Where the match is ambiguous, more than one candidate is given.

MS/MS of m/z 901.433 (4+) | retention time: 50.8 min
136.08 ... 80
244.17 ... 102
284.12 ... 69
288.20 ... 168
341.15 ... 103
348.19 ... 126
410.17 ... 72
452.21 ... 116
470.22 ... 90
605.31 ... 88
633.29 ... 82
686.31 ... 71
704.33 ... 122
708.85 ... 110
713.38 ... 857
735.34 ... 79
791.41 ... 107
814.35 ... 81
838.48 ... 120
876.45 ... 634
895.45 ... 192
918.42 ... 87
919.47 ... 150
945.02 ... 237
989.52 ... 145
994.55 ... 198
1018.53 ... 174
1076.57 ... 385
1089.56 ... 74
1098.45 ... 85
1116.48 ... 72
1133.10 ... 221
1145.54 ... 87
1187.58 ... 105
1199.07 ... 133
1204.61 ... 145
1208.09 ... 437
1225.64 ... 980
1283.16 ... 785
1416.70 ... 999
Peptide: AIYLSGWQVAGDNNSAFQTYPDQSLYPADSVPK [0.90]
Calculated monoisotopic mass: 3601.7001 Da; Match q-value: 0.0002; Protein: isocitrate lyase (PPAR00522_LOCUS6380, A0A7S0UV70); Precursor neutral mass: 3601.703 Da; Order not fixed by the main ion series: A1-Y3, L4-W7, G11-Y20, P21-D22, P27-V31, P32-K33
Annotated peaks: y2 at 244.17, y7 at 713.38, y8 at 876.45, y9 at 989.52, y10 at 1076.57, y11 at 1204.61, y13 at 1416.70, y13(2+) at 708.85, b3 at 348.19, b7 at 791.41, b8 at 919.47, b9 at 1018.53, b10 at 1089.56, y11-17 at 1187.58, int(PAD) at 284.12, int(PDQ) at 341.15, int(PADSV) at 470.22, int(PDQSLY) at 704.33, Y immonium at 136.08

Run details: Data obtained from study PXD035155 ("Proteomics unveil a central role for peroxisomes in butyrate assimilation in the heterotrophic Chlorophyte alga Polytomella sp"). Taxon: Polytomella sp. SAG 198.80. Sample conditions: strain: SAG 198.80; material: cells; medium: HBP medium with butyrate (1 gC/L); time: exponential growth phase. The digesting enzyme was trypsin. Tandem mass spectra were obtained on Q Exactive HF.